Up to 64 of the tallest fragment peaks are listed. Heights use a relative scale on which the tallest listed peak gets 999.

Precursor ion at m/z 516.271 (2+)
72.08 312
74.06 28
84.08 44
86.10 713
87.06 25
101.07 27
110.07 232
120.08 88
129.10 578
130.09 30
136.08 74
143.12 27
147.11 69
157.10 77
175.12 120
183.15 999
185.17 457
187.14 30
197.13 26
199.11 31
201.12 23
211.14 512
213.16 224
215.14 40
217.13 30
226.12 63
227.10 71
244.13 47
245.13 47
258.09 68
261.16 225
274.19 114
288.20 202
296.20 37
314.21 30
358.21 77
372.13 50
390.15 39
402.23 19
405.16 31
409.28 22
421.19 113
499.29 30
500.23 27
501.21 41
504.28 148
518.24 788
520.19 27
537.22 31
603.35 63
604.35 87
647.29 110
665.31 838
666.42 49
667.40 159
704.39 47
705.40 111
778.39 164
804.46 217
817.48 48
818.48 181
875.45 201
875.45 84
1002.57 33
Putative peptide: GVPIFPC(+57.02)NK (99%)
Theoretical neutral mass: 1030.5270 Da
Intensity explained: 65%
Bond coverage: 7 of 8
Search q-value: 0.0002
Labelled peaks:
72.08 V immonium
84.08 K-NH3 immonium
86.10 L/I immonium
87.06 N immonium
120.08 F immonium
129.10 a(2)
130.09 y(1)-NH3
147.11 y(1)
157.10 b(2)
183.15 internal PI-CO
197.13 internal VP
211.14 internal PI
217.13 internal FP-CO
244.13 y(2)-NH3
245.13 internal FP
258.09 internal PC(+57.02)
261.16 y(2)
358.21 internal PIF
372.13 internal PC(+57.02)N
405.16 internal FPC(+57.02)
421.19 y(3)
500.23 y(4)-H2O
501.21 y(4)-NH3
518.24 y(4)
665.31 y(5)
778.39 y(6)
875.45 y(7)

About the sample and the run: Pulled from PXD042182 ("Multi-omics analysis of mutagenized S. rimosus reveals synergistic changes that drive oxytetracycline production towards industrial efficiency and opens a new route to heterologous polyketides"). Source species: Streptomyces rimosus subsp. rimosus. Experimental condition: material: cells. The proteins had been digested by trypsin. Recorded on Q Exactive HF. Where isotope peaks gave a fragment's charge, it was converted to its singly charged m/z.